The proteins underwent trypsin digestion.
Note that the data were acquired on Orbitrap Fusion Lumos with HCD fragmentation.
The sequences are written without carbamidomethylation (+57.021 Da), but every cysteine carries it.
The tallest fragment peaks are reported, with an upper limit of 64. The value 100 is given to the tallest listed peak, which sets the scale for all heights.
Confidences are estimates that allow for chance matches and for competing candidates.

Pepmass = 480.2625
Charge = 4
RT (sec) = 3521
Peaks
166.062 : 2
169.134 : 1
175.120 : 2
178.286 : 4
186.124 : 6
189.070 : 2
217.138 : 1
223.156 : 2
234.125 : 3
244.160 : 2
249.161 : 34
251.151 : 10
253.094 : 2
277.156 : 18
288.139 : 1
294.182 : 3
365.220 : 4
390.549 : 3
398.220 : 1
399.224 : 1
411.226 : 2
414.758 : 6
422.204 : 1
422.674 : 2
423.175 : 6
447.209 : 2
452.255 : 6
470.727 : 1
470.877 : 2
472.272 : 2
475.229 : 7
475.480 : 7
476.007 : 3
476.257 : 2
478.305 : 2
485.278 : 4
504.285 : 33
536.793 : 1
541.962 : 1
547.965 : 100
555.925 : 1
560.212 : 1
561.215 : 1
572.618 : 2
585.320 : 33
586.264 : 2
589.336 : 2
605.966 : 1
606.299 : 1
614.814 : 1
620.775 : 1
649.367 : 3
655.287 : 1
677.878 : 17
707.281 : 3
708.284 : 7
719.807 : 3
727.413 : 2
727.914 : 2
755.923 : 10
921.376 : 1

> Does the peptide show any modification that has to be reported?
No modifications to list.

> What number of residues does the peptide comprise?
Residue count: 17.

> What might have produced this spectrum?
- YLMGVGKPEDLVEGVRR (confidence 99%)

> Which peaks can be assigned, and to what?
175.120 -> y1, 186.124 -> internal-GK, 189.070 -> internal-MG, 244.160 -> y4++, 249.161 -> a2, 277.156 -> b2, 288.139 -> internal-MGV, 390.549 -> y10+++, 399.224 -> internal-LVEG, 411.226 -> y15++++, 414.758 -> y7++, 447.209 -> b4-H2O, 452.255 -> y12+++, 472.272 -> y8++, 476.007 -> precursor-NH3++++, 476.257 -> precursor-NH3++++ 13C, 485.278 -> y13+++, 504.285 -> y14+++, 536.793 -> y9++, 547.965 -> y15+++, 585.320 -> y10++, 649.367 -> y11++, 677.878 -> y12++, 727.413 -> y13++, 727.914 -> y13++ 13C, 755.923 -> y14++